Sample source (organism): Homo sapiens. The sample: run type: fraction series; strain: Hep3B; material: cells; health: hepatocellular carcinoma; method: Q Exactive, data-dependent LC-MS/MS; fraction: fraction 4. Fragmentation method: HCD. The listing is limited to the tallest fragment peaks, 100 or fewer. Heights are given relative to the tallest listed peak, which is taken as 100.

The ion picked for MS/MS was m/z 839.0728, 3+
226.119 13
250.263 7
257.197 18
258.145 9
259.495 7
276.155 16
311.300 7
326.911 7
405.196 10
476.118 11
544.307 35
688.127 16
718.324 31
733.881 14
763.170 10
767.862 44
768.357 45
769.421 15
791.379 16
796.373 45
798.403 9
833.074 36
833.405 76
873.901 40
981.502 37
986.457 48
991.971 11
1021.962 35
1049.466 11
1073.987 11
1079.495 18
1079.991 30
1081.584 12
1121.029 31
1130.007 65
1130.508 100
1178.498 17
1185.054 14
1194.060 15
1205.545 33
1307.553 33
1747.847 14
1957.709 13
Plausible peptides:
1. KKTDAPQPDVKEEEEEKEEEK: 0.99
Theoretical neutral mass: 2514.1973 Da
Precursor mass error: -0.3 ppm
Cleavages seen: 16 of 20
Source protein: Calnexin (CANX, P27824)
Protein's organism: Homo sapiens
Precursor neutral mass: 2514.197 Da
Stretches of unproven order: P6-Q7, P8-D9, E16-E18
Explained peaks:
internal PQ	226.119
b_2	257.197
y_2-H2O	258.145
y_2	276.155
y_3	405.196
b_5	544.307
y_11^2	718.324
b_13^2	733.881
y_12^2	767.862
b_7	769.421
y_6	791.379
y_20^3	796.373
b_14^2	798.403
precursor-H2O^3	833.074
precursor-NH3^3	833.405
y_14^2	873.901
b_9	981.502
y_16^2	986.457
y_17^2	1021.962
y_8	1049.466
y_18^2	1079.495
y_18^2 iso1	1079.991
y_19^2	1130.007
y_19^2 iso1	1130.508
y_9	1178.498
b_20^2	1185.054
y_20^2	1194.060
y_10	1307.553